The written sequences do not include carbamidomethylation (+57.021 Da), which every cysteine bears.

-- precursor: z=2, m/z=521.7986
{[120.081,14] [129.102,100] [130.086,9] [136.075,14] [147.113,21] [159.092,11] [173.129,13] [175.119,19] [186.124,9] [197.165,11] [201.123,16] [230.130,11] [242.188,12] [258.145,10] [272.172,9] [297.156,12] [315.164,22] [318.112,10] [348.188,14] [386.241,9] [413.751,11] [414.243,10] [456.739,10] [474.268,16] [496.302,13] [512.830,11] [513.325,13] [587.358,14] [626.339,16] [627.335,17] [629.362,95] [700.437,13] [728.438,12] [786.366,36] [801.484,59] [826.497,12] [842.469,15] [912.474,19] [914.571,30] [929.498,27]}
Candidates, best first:
* ISNVPAISNK: firm
Monoisotopic mass: 1041.5819 Da
Precursor mass error: +0.8 ppm
Bonds covered: 6 of 9
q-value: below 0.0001
Source protein: Prolargin (Prelp, Q9JK53)
Location: 299-308
Protein's organism: Mus musculus
Identified fragments: 129.102 [y1-H2O] | 629.362 [y6] | 929.498 [y9] | 315.164 [b3] | 147.113 [y1] | 912.474 [y9-NH3] | 201.123 [b2] | 842.469 [y8] | 348.188 [y3] | 173.129 [a2] | 297.156 [b3-H2O] | 728.438 [y7] | 456.739 [y9-NH3^2] | 414.243 [b4] | 258.145 [y5-NH3^2] | 386.241 [a4] | 130.086 [y1-NH3]
Probably co-isolated: KLTLLAQQK [z=2] - 242.188 [b2] | 474.268 [y4] | 700.437 [y6] | 801.484 [y7] | 914.571 [y8]

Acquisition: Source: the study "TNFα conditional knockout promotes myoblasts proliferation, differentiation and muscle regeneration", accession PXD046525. Sample species: Mus musculus. Sample conditions: material: primary myoblasts; genotype: floxed control (Tnf flox); time: 2 days differentiation; extract: cytoplasmic protein fraction. Proteins were proteolysed with trypsin. Instrument: Orbitrap Exploris 480, HCD.